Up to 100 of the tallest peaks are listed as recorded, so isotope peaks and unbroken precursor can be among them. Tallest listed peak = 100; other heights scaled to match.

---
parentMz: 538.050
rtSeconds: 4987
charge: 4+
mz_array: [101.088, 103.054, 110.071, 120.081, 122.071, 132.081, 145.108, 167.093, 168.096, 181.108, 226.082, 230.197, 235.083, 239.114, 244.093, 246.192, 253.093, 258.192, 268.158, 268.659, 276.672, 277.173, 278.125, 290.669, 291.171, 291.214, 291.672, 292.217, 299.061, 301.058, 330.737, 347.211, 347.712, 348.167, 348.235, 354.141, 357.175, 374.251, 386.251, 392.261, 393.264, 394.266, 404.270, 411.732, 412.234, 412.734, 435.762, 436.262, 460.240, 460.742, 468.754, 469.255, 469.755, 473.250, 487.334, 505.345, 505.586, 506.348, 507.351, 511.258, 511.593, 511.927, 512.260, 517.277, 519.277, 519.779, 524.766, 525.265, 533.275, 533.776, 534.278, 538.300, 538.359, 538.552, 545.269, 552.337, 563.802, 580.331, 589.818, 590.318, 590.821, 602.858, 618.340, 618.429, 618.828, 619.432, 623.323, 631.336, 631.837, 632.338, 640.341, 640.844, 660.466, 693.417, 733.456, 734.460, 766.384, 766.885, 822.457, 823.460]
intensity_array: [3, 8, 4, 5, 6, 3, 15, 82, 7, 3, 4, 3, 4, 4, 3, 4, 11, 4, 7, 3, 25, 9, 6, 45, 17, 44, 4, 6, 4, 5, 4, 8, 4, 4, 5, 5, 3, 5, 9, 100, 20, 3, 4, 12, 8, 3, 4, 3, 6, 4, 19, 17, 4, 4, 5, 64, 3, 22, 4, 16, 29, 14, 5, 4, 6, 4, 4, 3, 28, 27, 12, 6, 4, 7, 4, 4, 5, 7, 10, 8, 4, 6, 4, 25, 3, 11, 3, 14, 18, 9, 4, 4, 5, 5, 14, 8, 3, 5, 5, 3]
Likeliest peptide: (itraq4)-LQH(cam)LENELTHDIITK(itraq4) (0.90)
PTMs: an iTRAQ 4-plex tag on the N-terminus, carbamidomethylation on H3 and an iTRAQ 4-plex tag on K15; Monoisotopic mass: 2148.1783 Da; Matched intensity: 72%; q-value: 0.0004; Taxon: Homo sapiens; Neutral mass: 2148.171 Da
Fragment assignments: 110.071 (imm(H)); 145.108 (cleaved tag); 226.082 (int. EN-H2O); 230.197 (a1); 239.114 (int. TH); 244.093 (int. EN); 253.093 (int. HD); 258.192 (b1); 290.669 (b3 2+); 291.171 (b3 2+ iso1); 291.214 (y1); 291.672 (b3 2+ iso2); 292.217 (y1 iso1); 347.211 (b4 2+); 347.712 (b4 2+ iso1); 354.141 (int. THD); 357.175 (int. LEN); 374.251 (y2-H2O); 386.251 (b2); 392.261 (y2); 393.264 (y2 iso1); 394.266 (y2 iso2); 411.732 (b5 2+); 412.234 (b5 2+ iso1); 412.734 (b5 2+ iso2); 435.762 (y6 2+); 436.262 (y6 2+ iso1); 460.240 (b6-NH3 2+); 460.742 (b6-NH3 2+ iso1); 468.754 (b6 2+); 469.255 (b6 2+ iso1); 469.755 (b6 2+ iso2); 487.334 (y3-H2O); 505.345 (y3); 506.348 (y3 iso1); 507.351 (y3 iso2); 511.258 (b11 3+); 511.593 (b11 3+ iso1); 511.927 (b11 3+ iso2); 512.260 (b11 3+ iso3); 524.766 (b7-NH3 2+); 525.265 (b7-NH3 2+ iso1); 533.275 (b7 2+); 533.776 (b7 2+ iso1); 534.278 (b7 2+ iso2); 552.337 (a3); 580.331 (b3); 589.818 (b8 2+); 590.318 (b8 2+ iso1); 590.821 (b8 2+ iso2); 618.429 (y4); 619.432 (y4 iso1); 631.336 (y14 3+); 640.341 (b9 2+); 640.844 (b9 2+ iso1); 693.417 (b4); 733.456 (y5); 734.460 (y5 iso1); 766.384 (b11 2+); 766.885 (b11 2+ iso1); 822.457 (b5); 823.460 (b5 iso1)

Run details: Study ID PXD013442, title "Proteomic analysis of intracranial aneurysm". The sample was sourced from Homo sapiens. The sample: material: brain vessel tissue; groups in itraq mix: control and three intracranial aneurysm subgroups (pooled). Digestion was done with trypsin. The spectra come from LTQ Orbitrap, and fragmentation was by HCD.